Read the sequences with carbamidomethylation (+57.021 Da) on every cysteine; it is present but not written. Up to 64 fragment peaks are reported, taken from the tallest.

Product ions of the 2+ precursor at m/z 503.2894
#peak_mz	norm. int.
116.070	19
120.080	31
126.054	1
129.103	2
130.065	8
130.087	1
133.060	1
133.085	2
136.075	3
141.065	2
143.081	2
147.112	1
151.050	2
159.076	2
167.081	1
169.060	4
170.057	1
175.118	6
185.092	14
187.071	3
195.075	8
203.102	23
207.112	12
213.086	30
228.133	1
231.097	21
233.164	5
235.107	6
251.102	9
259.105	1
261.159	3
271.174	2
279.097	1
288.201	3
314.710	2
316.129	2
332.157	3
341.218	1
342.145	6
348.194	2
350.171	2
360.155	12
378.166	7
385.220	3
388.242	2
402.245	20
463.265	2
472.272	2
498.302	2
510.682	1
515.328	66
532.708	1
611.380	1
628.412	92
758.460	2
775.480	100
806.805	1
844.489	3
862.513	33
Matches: {"(+42.01)-TSFLLNLR": 0.99}
Modifications: acetylation on the N-terminus; Monoisotopic mass: 1004.5655 Da; Precursor mass error: -1.2 ppm; Protein match: Unconventional myosin-Ic (MYO1C, O00159); Protein positions: 814-821; Observed mass: 1004.564 Da
Fragment matches: y1 +R = 175.12, y2 +L = 288.20, y3 +N = 402.25, y4 +L = 515.33, y5 +L = 628.41, y5^2 = 314.71, y6 +F = 775.48, y6^2 = 388.24, y7 +S = 862.51, b2 +(+42.01)-TS = 231.10, b3 +F = 378.17, y2-NH3 = 271.17, y3-NH3 = 385.22, y4-NH3 = 498.30, y5-NH3 = 611.38, y6-NH3 = 758.46, b2-H2O = 213.09, b3-H2O = 360.16, a1 = 116.07, a2 = 203.10, a3 = 350.17, internal SF-CO = 207.11, internal LN = 228.13, internal FL-CO = 233.16, internal SF = 235.11, internal FL = 261.16, internal LLN = 341.22, imm F = 120.08

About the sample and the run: The sample was taken from Homo sapiens. Proteins were proteolysed with trypsin. Peptide fragmentation: HCD.